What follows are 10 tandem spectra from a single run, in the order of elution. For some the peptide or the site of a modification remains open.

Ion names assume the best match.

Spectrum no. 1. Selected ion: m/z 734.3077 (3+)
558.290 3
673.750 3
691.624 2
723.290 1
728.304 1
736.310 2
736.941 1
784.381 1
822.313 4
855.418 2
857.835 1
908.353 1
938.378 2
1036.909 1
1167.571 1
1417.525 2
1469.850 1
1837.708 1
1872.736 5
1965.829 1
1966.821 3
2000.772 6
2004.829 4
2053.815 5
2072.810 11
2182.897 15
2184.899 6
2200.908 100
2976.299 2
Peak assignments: 558.290 = b6 | 728.304 = parent-H2O^3 | 784.381 = b8 | 855.418 = b9 | 1417.525 = y14 | 1872.736 = y19 | 1966.821 = b20 | 2072.810 = y21 | 2200.908 = parent
Candidates:
  KAEGTAPEAPAAESESTTEASE with a calcium ion in place of two protons (+37.947 Da) (unlocalised) 0.40

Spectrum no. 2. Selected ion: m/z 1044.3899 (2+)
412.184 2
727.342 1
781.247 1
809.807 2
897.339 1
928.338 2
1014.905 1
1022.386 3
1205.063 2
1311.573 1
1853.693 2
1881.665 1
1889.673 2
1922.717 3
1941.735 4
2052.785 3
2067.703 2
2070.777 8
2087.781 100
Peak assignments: 412.184 = b5-H2O | 1853.693 = b19 | 1922.717 = b20-H2O | 2087.781 = parent
Candidates:
  AEGTAPEAPAAESESTTEASE and an iron(III) ion in place of three protons (+52.911 Da), position not fixed by the fragments 0.40

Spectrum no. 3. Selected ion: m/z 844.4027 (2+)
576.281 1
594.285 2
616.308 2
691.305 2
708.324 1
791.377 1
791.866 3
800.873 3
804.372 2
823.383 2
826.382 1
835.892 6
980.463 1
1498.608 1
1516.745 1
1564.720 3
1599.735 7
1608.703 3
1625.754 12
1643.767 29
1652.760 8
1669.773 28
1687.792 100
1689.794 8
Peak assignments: 576.281 = y5-H2O | 594.285 = y5 | 691.305 = y6-NH3 | 708.324 = y6 | 835.892 = parent-NH3^2 | 980.463 = b8 | 1687.792 = parent
Candidates:
  QKETQDLLNSC[Carbamidomethyl]TVK with an aluminium ion in place of three protons (+23.958 Da); the site is not settled 0.40

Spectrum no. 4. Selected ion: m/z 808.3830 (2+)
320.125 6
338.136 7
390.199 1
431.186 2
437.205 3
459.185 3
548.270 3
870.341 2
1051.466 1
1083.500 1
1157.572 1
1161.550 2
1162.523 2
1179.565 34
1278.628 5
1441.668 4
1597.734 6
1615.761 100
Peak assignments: 320.125 = b3-H2O | 338.136 = b3 | 390.199 = y3 | 437.205 = b4 | 548.270 = y5 | 1051.466 = b10-NH3 | 1161.550 = y11-H2O | 1162.523 = y11-NH3 | 1179.565 = y11 | 1278.628 = y12 | 1615.761 = parent
Candidates:
  SSYVPLVANDSAENK plus a sodium ion in place of a proton (+21.982 Da), site not determined 0.40

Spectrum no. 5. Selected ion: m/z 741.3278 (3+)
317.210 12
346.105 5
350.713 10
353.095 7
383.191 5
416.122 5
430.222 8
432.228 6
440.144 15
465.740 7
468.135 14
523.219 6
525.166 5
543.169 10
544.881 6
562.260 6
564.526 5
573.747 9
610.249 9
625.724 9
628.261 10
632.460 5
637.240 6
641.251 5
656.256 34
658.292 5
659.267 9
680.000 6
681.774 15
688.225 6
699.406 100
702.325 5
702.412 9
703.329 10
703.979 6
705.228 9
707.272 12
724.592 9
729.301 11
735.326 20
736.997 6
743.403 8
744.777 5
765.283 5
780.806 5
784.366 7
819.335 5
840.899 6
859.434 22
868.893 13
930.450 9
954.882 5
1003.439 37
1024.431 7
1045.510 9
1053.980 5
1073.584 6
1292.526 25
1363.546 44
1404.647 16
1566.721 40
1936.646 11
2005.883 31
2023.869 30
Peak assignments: 383.191 = internal PDVA | 430.222 = y8^2 | 465.740 = y9^2 | 468.135 = b5-H2O | 523.219 = b10-NH3^2 | 525.166 = b6-H2O | 543.169 = b6 | 628.261 = a7 | 656.256 = b7 | 699.406 = y7 | 702.325 = y13^2 | 735.326 = parent-H2O^3 | 859.434 = y8 | 1003.439 = y19^2 | 1045.510 = y10 | 1053.980 = y20^2 | 1363.546 = b13 | 1566.721 = y14 | 2005.883 = y19
Candidates:
  DTD[Dehydrated]GDGIYDKDDAC[Carbamidomethyl]PDVAGLK 0.15
  DTDGD[Dehydrated]GIYDKDDAC[Carbamidomethyl]PDVAGLK 0.15

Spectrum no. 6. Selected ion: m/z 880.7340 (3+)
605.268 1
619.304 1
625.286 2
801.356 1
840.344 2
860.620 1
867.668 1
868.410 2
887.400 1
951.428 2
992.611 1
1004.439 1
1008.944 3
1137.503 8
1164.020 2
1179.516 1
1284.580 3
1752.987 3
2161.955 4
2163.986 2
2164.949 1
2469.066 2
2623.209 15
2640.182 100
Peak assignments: 801.356 = y15^2 | 840.344 = y8 | 887.400 = y17^2 | 951.428 = y18^2 | 1137.503 = y11 | 1284.580 = y12 | 2640.182 = parent
Candidates:
  LGGSYFNQTASTEFPTVGGHD[Dehydrated]AMDR 0.15
  LGGSYFNQTASTEFPTVGGHDAMD[Dehydrated]R 0.15

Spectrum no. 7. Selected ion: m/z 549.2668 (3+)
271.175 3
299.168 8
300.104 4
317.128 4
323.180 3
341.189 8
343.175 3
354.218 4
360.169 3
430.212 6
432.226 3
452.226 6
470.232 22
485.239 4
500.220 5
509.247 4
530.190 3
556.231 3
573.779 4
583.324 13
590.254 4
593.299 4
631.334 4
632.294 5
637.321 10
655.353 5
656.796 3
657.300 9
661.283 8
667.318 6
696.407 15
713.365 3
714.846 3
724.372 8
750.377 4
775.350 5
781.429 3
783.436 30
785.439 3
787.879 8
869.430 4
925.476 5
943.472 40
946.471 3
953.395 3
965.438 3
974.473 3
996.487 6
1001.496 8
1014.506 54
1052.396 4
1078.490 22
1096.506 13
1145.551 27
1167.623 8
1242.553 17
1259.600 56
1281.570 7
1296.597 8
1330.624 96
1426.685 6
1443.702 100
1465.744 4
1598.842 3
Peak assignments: 317.128 = internal ANM | 341.189 = y2 | 430.212 = internal MLAN | 452.226 = y3-H2O | 470.232 = y3 | 583.324 = y4 | 632.294 = b6 | 657.300 = y11-NH3^2 | 696.407 = y5 | 713.365 = y12-H2O^2 | 783.436 = y6 | 787.879 = y13^2 | 943.472 = y7 | 996.487 = y8-H2O | 1014.506 = y8 | 1145.551 = y9 | 1242.553 = y10-NH3 | 1259.600 = y10 | 1330.624 = y11 | 1426.685 = y12-NH3 | 1443.702 = y12
Candidates:
  AMLANMAC[Carbamidomethyl]SLIEH[Carbamidomethyl]K 0.65
  AMLANMAC[Carbamidomethyl]SLIEHK[Carbamidomethyl] 0.05

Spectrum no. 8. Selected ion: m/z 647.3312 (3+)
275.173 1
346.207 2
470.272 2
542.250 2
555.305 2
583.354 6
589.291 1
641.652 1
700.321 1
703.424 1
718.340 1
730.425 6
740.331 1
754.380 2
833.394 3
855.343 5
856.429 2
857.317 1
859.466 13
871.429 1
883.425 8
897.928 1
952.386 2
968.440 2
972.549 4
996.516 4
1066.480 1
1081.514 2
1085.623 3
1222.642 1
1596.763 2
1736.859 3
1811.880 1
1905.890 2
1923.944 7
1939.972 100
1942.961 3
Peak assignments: 275.173 = y3 | 346.207 = y4 | 470.272 = b4 | 583.354 = b5 | 589.291 = y6 | 641.652 = parent-NH3^3 | 700.321 = y7-H2O | 718.340 = y7 | 730.425 = b6 | 833.394 = b14^2 | 855.343 = y8 | 859.466 = b7 | 883.425 = y16-H2O^2 | 968.440 = y9 | 972.549 = b8 | 1081.514 = y10 | 1085.623 = b9 | 1222.642 = b10 | 1736.859 = b15 | 1939.972 = parent
Candidates:
  RALELFELIDENEAAGK with a sodium ion in place of a proton (+21.982 Da); the site is not settled 0.90

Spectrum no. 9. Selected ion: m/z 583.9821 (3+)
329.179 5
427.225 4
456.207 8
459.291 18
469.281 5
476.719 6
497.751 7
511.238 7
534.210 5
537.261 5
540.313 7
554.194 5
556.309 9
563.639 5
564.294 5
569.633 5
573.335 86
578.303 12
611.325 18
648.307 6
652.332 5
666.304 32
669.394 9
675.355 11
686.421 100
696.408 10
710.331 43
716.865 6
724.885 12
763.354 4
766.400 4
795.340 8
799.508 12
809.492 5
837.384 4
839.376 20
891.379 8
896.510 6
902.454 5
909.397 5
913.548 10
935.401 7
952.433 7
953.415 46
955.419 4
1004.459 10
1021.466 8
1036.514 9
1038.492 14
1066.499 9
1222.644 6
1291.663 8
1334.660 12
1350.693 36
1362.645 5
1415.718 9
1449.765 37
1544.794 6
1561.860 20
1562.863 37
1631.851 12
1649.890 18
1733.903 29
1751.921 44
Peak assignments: 329.179 = y3-NH3 | 459.291 = y4 | 556.309 = y5-NH3 | 573.335 = y5 | 578.303 = parent-NH3^3 | 669.394 = y6-NH3 | 675.355 = y12^2 | 686.421 = y6 | 724.885 = y13^2 | 799.508 = y7 | 837.384 = b8 | 896.510 = y8-NH3 | 913.548 = y8 | 1291.663 = b12 | 1561.860 = y14 | 1562.863 = y14 M+1 | 1631.851 = y15-NH3
Candidates:
  TSLVEGVENILNLQAK with a sodium ion in place of a proton (+21.982 Da); the site is not settled 0.90

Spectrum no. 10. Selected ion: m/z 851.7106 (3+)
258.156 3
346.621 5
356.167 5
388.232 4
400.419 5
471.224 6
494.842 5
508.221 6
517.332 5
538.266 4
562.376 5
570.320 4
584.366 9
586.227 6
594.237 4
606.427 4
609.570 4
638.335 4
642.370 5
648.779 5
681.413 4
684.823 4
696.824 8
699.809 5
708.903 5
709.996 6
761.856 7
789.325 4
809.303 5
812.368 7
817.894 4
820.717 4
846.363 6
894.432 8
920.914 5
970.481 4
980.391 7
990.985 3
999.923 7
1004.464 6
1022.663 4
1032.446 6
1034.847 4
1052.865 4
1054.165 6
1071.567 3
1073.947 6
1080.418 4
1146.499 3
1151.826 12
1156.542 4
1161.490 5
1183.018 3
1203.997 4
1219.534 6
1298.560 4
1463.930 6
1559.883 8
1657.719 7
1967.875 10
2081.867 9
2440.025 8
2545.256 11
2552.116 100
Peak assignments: 471.224 = b5 | 538.266 = y5 | 696.824 = y12^2 | 817.894 = y14^2 | 894.432 = y8 | 1032.446 = b10 | 1161.490 = b11 | 1183.018 = y21-H2O^2 | 1967.875 = y17 | 2440.025 = y22
Candidates:
  LGDNADMAMIELVDFNELYNGGK + an aluminium ion in place of three protons (+23.958 Da) (site open) 0.40

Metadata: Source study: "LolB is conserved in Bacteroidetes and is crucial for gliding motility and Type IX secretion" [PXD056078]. The biological material was derived from Flavobacterium johnsoniae. Membranes pelleted by ultracentrifugation, inner membrane solubilized with N-lauroylsarcosine; FASP trypsin digestion; nanoElute2 60 min gradient, C18 25 cm column; timsTOF Pro PASEF; PEAKS label-free quantification. Proteins were subjected to digestion with trypsin. Which instrument? timsTOF Pro.